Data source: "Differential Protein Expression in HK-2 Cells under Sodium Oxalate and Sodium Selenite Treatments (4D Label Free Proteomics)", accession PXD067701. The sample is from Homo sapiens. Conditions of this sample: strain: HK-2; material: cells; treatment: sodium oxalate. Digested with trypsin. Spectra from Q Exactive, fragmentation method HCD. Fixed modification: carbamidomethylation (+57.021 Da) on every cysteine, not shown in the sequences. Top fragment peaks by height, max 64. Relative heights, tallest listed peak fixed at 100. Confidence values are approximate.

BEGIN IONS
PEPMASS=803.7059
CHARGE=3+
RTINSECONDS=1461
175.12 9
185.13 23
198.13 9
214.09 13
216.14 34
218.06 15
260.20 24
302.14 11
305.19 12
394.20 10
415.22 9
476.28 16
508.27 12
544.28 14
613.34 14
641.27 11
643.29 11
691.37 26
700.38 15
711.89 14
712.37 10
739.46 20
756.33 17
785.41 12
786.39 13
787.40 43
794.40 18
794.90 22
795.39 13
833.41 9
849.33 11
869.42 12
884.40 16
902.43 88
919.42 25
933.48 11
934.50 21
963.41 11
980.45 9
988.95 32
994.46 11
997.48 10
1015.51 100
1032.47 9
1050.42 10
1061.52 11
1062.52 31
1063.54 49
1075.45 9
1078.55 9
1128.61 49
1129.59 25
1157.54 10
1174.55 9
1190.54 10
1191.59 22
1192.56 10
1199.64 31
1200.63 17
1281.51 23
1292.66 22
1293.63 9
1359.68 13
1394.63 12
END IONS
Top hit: GCSKPLCCSCALLDSSHSELK [0.99]
Elemental formula: C96H161N29O35S4
Mass error: +15.2 ppm
Share of listed intensity explained: 49%
Cleavages seen: 13 of 20
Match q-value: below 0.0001
Protein match: Protein PML (PML, P29590)
Location: 206-226
Taxon: Homo sapiens
Measured neutral mass: 2408.096 Da
What each peak is: 185.13 AL internal | 198.13 SK-H2O internal | 216.14 SK internal | 218.06 b2 | 260.20 y2 | 394.20 y7^2 | 476.28 y4 | 508.27 y9^2 | 613.34 y5 | 700.38 y6 | 787.40 y7 | 884.40 y8-H2O | 902.43 y8 | 963.41 b8 | 980.45 y17-NH3^2 | 988.95 y17^2 | 1015.51 y9 | 1050.42 b9 | 1075.45 b19^2 | 1128.61 y10 | 1199.64 y11 | 1281.51 b11 | 1359.68 y12